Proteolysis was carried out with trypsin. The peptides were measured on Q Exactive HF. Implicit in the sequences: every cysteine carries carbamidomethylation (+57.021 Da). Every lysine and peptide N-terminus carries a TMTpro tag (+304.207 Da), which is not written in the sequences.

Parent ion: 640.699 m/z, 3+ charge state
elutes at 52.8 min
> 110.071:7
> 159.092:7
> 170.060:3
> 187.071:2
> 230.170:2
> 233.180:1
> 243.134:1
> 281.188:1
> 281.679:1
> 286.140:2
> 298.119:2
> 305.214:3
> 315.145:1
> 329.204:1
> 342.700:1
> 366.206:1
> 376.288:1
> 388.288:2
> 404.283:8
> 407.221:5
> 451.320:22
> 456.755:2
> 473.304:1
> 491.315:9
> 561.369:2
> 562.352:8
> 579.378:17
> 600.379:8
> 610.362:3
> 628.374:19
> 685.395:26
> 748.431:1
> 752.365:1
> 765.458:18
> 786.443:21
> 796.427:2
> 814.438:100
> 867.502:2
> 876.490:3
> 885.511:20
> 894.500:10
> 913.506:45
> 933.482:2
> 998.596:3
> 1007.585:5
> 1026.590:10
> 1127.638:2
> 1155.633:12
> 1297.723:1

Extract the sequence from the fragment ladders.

The neutral mass of the precursor (m/z 640.699, 3+) is 1919.075 Da.

y series, read from the C-terminus, starting from water plus a proton (19.018):
y1 451.320: +432.302 = K(+304.21)
y2 579.378: +128.058 = Q
y3 765.458: +186.080 = W
y4 894.500: +129.042 = E
y5 1007.585: +113.085 = L/I
Spacing between the final y ion and MH+: 912.50 = residues not identified by this step

The b-ion series, read from the N-terminus, with a start of 1.007 (one proton):
b1 404.283: +403.276 = V with the terminal +304.21
b2 491.315: +87.032 = S
b3 628.374: +137.059 = H
b4 685.395: +57.021 = G
b5 814.438: +129.043 = E
b6 913.506: +99.068 = V
b7 1026.590: +113.084 = L/I
b8 1155.633: +129.043 = E
MH+ minus water minus the last b ion: 746.44 = residues not identified by this step

The peptide that matches is VSHGEVLEWQK, with a calculated mass of 1919.076 Da. The masses do not tell L from I, so that choice is not read from the ladders.

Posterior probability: 0.99
Peak identities:
451.320,y1
579.378,y2
765.458,y3
894.500,y4
1007.585,y5
404.283,b1
491.315,b2
628.374,b3
685.395,b4
814.438,b5
913.506,b6
1026.590,b7
1155.633,b8
561.369,y2-H2O
562.352,y2-NH3
281.679,y2-NH3 2+
748.431,y3-NH3
876.490,y4-H2O
473.304,b2-H2O
610.362,b3-H2O
796.427,b5-H2O
376.288,a1
600.379,a3
786.443,a5
885.511,a6
998.596,a7
1127.638,a8
187.071,internal GE
243.134,internal LE
286.140,internal GEV
315.145,internal WQ
110.071,imm. H
159.092,imm. W
305.214,tag ion